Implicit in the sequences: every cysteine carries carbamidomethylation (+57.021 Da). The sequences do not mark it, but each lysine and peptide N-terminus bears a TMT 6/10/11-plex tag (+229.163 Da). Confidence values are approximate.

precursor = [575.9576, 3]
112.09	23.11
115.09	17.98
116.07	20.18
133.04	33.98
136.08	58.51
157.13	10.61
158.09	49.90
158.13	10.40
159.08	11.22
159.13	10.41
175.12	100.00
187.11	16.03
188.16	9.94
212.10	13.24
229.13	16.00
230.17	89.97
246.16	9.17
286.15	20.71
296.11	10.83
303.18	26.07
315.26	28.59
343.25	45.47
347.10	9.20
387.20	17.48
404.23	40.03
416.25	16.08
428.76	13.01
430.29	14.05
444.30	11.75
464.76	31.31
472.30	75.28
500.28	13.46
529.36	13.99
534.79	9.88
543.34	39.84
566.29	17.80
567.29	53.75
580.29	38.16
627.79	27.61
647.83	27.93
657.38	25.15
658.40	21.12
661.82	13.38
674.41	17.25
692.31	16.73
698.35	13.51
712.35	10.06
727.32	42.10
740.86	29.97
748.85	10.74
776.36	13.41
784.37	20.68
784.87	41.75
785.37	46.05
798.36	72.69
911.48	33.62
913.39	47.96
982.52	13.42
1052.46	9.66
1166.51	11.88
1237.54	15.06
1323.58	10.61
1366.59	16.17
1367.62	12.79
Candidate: IEANRN[+0.9840]ACYTGAR [near certain]
Modifications: deamidation on N6 | Elemental formula: C68[13C]4H117N22[15N]O24S | Monoisotopic mass: 1724.8467 Da | Precursor mass error: +2.5 ppm | Explained intensity: 74% | Order not fixed by the main ion series: none
Peak annotations: 112.09 -> immonium R-17, 133.04 -> immonium C(cam), 136.08 -> immonium Y, 158.09 -> y1-17, 159.08 -> int TG, 175.12 -> y1, 229.13 -> y2-17, 230.17 -> intact tag, 246.16 -> y2, 286.15 -> y3-17, 303.18 -> y3, 315.26 -> a1, 343.25 -> b1, 347.10 -> int N[+0.9840]AC, 387.20 -> y4-17, 404.23 -> y4, 444.30 -> a2, 464.76 -> b6^2, 472.30 -> b2, 500.28 -> b7^2, 543.34 -> b3, 567.29 -> y5, 580.29 -> b8^2, 627.79 -> y11^2, 657.38 -> b4, 661.82 -> b9^2, 692.31 -> y12^2, 712.35 -> b10^2, 727.32 -> y6, 740.86 -> b11^2, 798.36 -> y7, 911.48 -> b6-17, 913.39 -> y8, 982.52 -> b7-17, 1052.46 -> y9-17, 1166.51 -> y10-17, 1237.54 -> y11-17, 1366.59 -> y12-17

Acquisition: The material is from Mus musculus. Sample details: strain: C57BL/6J; material: pancreatic islets.